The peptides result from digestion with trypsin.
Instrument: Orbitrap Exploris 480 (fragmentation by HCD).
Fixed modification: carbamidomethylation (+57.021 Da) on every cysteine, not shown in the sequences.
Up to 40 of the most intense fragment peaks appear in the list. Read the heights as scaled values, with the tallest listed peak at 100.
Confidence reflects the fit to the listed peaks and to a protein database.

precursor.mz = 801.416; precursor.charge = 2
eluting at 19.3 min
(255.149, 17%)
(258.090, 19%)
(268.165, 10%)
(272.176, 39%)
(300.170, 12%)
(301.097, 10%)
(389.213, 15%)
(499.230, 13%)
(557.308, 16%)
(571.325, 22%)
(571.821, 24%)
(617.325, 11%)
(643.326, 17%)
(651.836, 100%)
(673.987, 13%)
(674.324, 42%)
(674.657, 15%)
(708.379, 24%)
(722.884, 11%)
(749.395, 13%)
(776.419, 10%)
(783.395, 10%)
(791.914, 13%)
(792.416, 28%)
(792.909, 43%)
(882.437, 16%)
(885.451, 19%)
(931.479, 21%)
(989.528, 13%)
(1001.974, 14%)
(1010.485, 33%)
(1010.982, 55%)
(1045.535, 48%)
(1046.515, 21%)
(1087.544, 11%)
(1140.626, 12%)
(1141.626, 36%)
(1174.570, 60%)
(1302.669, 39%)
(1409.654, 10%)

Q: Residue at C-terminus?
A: R, arginine.

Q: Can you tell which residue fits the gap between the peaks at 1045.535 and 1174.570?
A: The gap equals 129.035 and corresponds to glutamate (E), which has a residue mass of 129.043.

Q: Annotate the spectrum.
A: y3 389.213 | y5 617.325 | y8 931.479 | y9 1045.535 | y10 1174.570 | y11 1302.669 | y11²⁺ 651.836 | y12²⁺ 708.379 | b2 300.170 | b4 557.308 | y11-NH3²⁺ 643.326 | a2 272.176 | precursor-H2O²⁺ 792.416 | precursor-NH3²⁺ 792.909

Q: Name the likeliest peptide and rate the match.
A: WLKENSNLEVVDR [near certain, 99%]

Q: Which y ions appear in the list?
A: y3, y5, y8, y9, y10, y11 and y12.

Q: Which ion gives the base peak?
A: Assignment for m/z 651.836: y11²⁺, i.e. the last 11 residues (KENSNLEVVDR), charge 2+.